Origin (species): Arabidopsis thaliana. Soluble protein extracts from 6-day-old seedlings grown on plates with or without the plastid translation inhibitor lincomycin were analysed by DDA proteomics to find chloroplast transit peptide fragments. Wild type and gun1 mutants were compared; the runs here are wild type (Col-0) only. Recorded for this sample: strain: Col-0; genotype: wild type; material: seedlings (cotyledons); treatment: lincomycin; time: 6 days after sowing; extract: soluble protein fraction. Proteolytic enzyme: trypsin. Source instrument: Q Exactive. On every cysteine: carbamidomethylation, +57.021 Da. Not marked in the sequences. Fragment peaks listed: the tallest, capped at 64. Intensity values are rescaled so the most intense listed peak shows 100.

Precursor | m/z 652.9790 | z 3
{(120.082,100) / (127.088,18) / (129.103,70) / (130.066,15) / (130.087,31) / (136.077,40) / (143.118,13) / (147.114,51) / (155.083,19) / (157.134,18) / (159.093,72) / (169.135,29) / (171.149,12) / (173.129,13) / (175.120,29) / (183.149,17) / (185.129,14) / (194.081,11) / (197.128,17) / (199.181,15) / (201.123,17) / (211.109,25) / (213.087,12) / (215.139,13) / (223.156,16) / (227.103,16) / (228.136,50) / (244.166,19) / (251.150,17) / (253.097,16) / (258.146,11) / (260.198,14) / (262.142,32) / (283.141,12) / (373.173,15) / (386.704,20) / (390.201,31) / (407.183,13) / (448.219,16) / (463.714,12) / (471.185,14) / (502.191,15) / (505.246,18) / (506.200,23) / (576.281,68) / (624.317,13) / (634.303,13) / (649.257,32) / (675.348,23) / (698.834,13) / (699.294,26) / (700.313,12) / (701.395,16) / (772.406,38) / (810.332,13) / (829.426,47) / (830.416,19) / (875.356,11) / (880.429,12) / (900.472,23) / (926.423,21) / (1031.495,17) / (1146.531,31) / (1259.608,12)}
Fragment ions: 147.11 y1 +K | 390.20 y3 +NE | 576.28 y4 +W | 675.35 y5 +V | 772.41 y6 +P | 386.70 y6 2+ | 829.43 y7 +G | 900.47 y8 +A | 1031.50 y9 +M | 1146.53 y10 +D | 1259.61 y11 +I | 698.83 y12 2+ +H | 228.14 b2 +VQ | 926.42 b7 | 463.71 b7 2+ | 129.10 y1-H2O | 130.09 y1-NH3 | 258.15 y2-H2O | 130.07 y2-NH3 2+ | 373.17 y3-NH3 | 211.11 b2-NH3 | 127.09 int(GP-CO) | 155.08 int(GP) | 169.14 int(PV-CO) | 197.13 int(PV) | 223.16 int(HI-CO) | 251.15 int(HI) | 471.19 int(WM[Oxidation]H) | 159.09 Imm-W
Candidate peptides:
1. VQWM[Oxidation]HIDMAGPVWNEK | high
Mods: oxidation on M4; Calculated mass: 1955.9022 Da; Precursor mass error: +6.6 ppm; Explained intensity: 55%; Bond coverage: 12 of 15; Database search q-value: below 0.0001; Observed mass: 1955.915 Da; Order taken from the database: V1-Q2, W3-M4, N14-E15